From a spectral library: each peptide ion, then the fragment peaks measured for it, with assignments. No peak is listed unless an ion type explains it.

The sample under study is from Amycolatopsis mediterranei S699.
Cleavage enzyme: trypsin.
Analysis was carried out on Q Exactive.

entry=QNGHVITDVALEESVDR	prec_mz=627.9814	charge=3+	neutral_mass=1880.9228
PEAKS
143.1182;12 internal-VA-CO,
157.1333;18 internal-AL-CO,
171.1128;3 internal-VA,
175.1187;36 y1,
185.1287;20 internal-AL,
187.1077;4 internal-SV,
197.1276;4 internal-IT-H2O,
215.1387;9 internal-IT,
217.0820;5 internal-TD,
243.1339;14 internal-LE,
273.1176;5 y2-NH3,
290.1459;8 y2,
389.2144;10 y3,
420.1610;4 b4-NH3,
424.2064;26 y7++,
424.6999;5 b8-NH3++,
433.2115;28 b8++,
473.7428;4 b9-H2O++,
476.2468;36 y4,
482.7466;13 b9++,
519.2321;12 b5-NH3,
536.2572;12 b5,
587.2786;12 y5-H2O,
605.2880;62 y5,
632.3120;13 b6-NH3,
649.3386;8 b6,
716.3209;14 y6-H2O,
734.3301;100 y6,
750.3816;4 b7,
830.3904;5 y7-NH3,
847.4131;78 y7,
848.3978;41 b8-NH3,
865.4162;34 b8,
918.4477;31 y8,
946.4679;4 b9-H2O,
947.4517;11 b9-NH3,
964.4786;17 b9,
1017.5126;10 y9,
1018.4870;17 b10-NH3,
1035.5215;32 b10
Reliability: 99%

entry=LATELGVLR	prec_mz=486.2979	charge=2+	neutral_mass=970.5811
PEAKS
72.0813;19 V immonium,
74.0606;9 T immonium,
84.0447;4 E-H2O immonium,
86.0967;100 L/I immonium,
155.0809;8 internal-AT-H2O,
157.1329;25 a2,
173.0936;2 internal-AT,
175.1188;19 y1,
185.1281;26 b2,
203.1017;8 internal-TE-CO,
213.0855;3 internal-TE-H2O,
231.0965;12 internal-TE,
268.1662;4 b3-H2O,
271.1749;4 y2-NH3,
286.1746;4 b3,
288.2022;4 y2,
385.2312;3 y7-H2O++,
420.7484;10 y8-H2O++,
444.2924;31 y4,
477.2880;11 p-H2O++,
557.3756;36 y5,
686.4177;18 y6,
787.4666;35 y7,
840.4966;4 y8-H2O
Reliability: 99%

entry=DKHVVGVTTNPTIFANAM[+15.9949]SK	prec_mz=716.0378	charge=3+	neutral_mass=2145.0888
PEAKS
258.1443;9 internal-GVT,
381.1810;29 b3,
480.2555;39 b4,
517.2728;12 b10-H2O++,
526.2759;13 b10++,
526.7801;14 b10++ isotope,
548.2779;13 y10++,
566.2596;34 y5,
579.3215;39 b5,
637.2957;58 y6,
720.3652;59 y7-CH4SO,
735.4078;46 b7,
784.3687;100 y7,
833.4470;16 y8-CH4SO,
897.4485;45 y8,
937.5071;13 b9,
998.4875;13 y9,
1000.4802;14 b19++,
1031.5452;12 y10-CH4SO,
1032.5525;14 y10-CH4SO isotope,
1033.5280;34 b10-H2O,
1051.5399;14 b10,
1095.5507;15 y10
Reliability: 99%

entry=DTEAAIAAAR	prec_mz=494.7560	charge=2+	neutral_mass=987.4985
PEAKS
74.0605;25 T immonium,
84.0447;21 E-H2O immonium,
86.0967;54 L/I immonium,
102.0549;32 E immonium,
175.1186;55 y1,
189.0861;49 a2,
199.0709;59 b2-H2O,
201.0866;10 internal-EA,
217.0811;40 b2,
246.1552;12 y2,
317.1913;19 y3,
328.1127;42 b3-H2O,
346.1229;17 b3,
388.2284;75 y4,
399.1502;14 b4-H2O,
417.1603;18 b4,
470.1868;9 b5-H2O,
488.1960;11 b5,
501.3127;73 y5,
572.3494;100 y6,
643.3873;95 y7,
754.4164;10 y8-H2O,
772.4280;52 y8
Reliability: 99%

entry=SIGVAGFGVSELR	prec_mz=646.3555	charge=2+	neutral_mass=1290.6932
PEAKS
120.0804;19 F immonium,
171.1126;5 internal-IG,
173.1280;77 a2,
175.1189;20 y1,
201.1234;30 b2,
205.0988;4 internal-GF,
228.1332;6 internal-GVA,
258.1437;53 b3,
288.2025;8 y2,
404.2254;6 y7++,
504.2749;14 y4,
660.3684;28 y6,
864.4562;73 y8,
935.4963;100 y9,
1091.5856;54 y11
Reliability: 99%

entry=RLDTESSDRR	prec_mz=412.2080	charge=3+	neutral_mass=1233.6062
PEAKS
86.0967;60 L/I immonium,
88.0397;39 D immonium,
102.0552;37 E immonium,
112.0870;16 R-NH3 immonium,
158.0926;16 y1-NH3,
166.1131;100 y2++,
175.1186;89 y1,
267.1452;14 y4++,
310.6581;73 y5++,
331.2186;16 y2,
385.2174;53 b3,
406.5362;17 p-NH3+++,
425.7040;47 y7++,
483.2183;13 y8++,
486.2645;22 b4,
516.2520;17 y4-NH3,
539.7604;51 y9++,
615.3060;19 b5,
904.4073;33 b8
Reliability: 99%